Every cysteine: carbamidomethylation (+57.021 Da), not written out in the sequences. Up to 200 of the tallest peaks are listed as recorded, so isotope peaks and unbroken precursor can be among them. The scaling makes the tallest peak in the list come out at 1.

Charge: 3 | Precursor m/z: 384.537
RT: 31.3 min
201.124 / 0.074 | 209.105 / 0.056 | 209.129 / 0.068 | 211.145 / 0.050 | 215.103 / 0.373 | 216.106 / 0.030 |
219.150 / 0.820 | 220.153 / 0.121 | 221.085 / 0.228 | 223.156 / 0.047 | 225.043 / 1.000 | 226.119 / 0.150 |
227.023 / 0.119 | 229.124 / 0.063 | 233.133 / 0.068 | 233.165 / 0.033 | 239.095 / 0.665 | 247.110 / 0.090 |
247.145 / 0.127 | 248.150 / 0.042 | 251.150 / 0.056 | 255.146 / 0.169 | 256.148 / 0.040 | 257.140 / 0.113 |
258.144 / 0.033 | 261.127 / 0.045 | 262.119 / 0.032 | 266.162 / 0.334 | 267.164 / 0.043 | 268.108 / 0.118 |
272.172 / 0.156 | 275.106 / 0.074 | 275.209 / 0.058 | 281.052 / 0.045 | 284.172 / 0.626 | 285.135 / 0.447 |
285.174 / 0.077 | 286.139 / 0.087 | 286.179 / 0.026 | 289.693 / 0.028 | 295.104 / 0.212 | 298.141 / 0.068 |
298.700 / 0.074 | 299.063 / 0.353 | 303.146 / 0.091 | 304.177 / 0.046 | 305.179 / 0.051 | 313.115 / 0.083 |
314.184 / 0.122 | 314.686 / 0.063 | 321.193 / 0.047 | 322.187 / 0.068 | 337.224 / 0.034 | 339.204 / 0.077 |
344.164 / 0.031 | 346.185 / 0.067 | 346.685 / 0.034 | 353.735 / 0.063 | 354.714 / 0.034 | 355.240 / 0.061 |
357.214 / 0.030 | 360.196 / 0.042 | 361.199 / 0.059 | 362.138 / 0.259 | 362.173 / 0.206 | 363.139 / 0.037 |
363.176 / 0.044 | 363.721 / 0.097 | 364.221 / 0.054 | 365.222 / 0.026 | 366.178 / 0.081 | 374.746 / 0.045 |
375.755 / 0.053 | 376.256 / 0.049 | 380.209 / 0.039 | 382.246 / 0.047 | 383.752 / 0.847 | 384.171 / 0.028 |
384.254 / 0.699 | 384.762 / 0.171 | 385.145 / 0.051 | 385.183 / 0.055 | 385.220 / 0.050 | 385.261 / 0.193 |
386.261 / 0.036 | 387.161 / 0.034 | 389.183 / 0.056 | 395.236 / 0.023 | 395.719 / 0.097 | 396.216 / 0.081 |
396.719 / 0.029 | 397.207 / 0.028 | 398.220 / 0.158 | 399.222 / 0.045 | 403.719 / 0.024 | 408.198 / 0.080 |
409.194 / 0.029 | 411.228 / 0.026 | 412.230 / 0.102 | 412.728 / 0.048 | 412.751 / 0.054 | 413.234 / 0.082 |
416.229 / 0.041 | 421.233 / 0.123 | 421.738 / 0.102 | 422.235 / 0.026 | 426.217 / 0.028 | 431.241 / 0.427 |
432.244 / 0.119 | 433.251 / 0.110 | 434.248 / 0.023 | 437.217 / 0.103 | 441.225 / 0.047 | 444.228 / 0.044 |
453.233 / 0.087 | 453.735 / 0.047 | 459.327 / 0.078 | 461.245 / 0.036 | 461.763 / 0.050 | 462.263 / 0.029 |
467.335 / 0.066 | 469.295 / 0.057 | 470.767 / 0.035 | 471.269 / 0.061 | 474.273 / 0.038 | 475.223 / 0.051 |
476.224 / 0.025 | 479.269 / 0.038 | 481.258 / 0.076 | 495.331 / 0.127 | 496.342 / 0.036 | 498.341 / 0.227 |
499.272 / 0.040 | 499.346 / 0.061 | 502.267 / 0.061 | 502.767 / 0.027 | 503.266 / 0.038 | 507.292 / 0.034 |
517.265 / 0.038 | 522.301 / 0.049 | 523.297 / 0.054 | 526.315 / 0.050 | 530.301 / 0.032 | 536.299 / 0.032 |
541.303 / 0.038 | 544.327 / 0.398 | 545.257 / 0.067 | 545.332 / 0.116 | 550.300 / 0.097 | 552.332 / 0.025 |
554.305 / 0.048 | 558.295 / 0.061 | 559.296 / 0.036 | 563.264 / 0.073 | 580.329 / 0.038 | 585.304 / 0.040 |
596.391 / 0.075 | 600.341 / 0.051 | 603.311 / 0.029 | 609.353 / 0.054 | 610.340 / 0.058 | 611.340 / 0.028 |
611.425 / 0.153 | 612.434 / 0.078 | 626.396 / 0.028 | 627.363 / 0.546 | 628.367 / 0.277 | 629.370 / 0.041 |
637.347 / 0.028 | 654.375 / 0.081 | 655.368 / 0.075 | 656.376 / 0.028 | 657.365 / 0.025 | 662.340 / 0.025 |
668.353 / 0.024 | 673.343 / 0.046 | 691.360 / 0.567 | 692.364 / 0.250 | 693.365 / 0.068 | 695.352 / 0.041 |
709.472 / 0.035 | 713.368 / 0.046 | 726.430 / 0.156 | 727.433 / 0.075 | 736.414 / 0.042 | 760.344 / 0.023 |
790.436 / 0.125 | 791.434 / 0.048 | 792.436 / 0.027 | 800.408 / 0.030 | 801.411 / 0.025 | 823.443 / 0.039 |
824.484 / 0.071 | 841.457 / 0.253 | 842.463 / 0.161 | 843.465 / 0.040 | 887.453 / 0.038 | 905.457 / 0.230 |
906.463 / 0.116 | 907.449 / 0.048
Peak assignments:
mz,ion
284.172,y_2 +HK
431.241,y_3 +F
544.327,y_4 +I
691.360,y_5 +M[Oxidation]
346.185,y_5++
790.436,y_6 +V
395.719,y_6++
905.457,y_7 +D
453.233,y_7++
247.145,b_2 +FV
362.173,b_3 +D
461.245,b_4 +V
266.162,y_2-H2O
413.234,y_3-H2O
526.315,y_4-H2O
627.363,y_5-CH4SO
314.184,y_5-CH4SO++
726.430,y_6-CH4SO
363.721,y_6-CH4SO++
841.457,y_7-CH4SO
887.453,y_7-H2O
421.233,y_7-CH4SO++
444.228,y_7-H2O++
344.164,b_3-H2O
657.365,b_6-CH4SO
219.150,a_2
360.196,int(VM[Oxidation]I)
362.138,int(DVM[Oxidation])
398.220,int(IFH)
408.198,int(M[Oxidation]IF)
475.223,int(DVM[Oxidation]I)
545.257,int(M[Oxidation]IFH)
220.153,a_2 isotope
248.150,b_2 isotope
267.164,y_2-H2O isotope
285.174,y_2 isotope
286.179,y_2 2nd isotope
314.686,y_5-CH4SO++ isotope
346.685,y_5++ isotope
363.139,int(DVM[Oxidation]) isotope
363.176,b_3 isotope
364.221,y_6-CH4SO++ isotope
399.222,int(IFH) isotope
421.738,y_7-CH4SO++ isotope
432.244,y_3 isotope
453.735,y_7++ isotope
476.224,int(DVM[Oxidation]I) isotope
545.332,y_4 isotope
628.367,y_5-CH4SO isotope
629.370,y_5-CH4SO 2nd isotope
692.364,y_5 isotope
693.365,y_5 2nd isotope
727.433,y_6-CH4SO isotope
791.434,y_6 isotope
792.436,y_6 2nd isotope
842.463,y_7-CH4SO isotope
843.465,y_7-CH4SO 2nd isotope
906.463,y_7 isotope
Putative peptide: FVDVM[Oxidation]IFHK - secure
Modified residues: oxidation on M5 | Formula: C55H82N12O13S | Calculated monoisotopic mass: 1150.5845 Da | Share of listed intensity explained: 40% | Bonds covered: 6 of 8 | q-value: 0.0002 | Protein: Basic juvenile hormone-suppressible protein 2-like (LOC113516016, A0A6J1WMG8) | Position in protein: 695-703 | Measured neutral mass: 1150.589 Da | Order taken from the database: F1-V2, H8-K9

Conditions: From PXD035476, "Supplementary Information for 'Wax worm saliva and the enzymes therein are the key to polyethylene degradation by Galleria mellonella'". Sample species: Galleria mellonella. Saliva diluted in Tris-Cl/NaCl/DTT/glycerol buffer; tryptic peptides separated on Easy-nLC 1000 with PepMap C18 (15 cm), 60 min gradient; Q Exactive HF, data-dependent top-15 HCD, positive mode; Sequest/Proteome Discoverer search. The sample: material: saliva; time: larva; medium: beeswax. Proteins were proteolysed with trypsin. Instrument of acquisition: Q Exactive HF.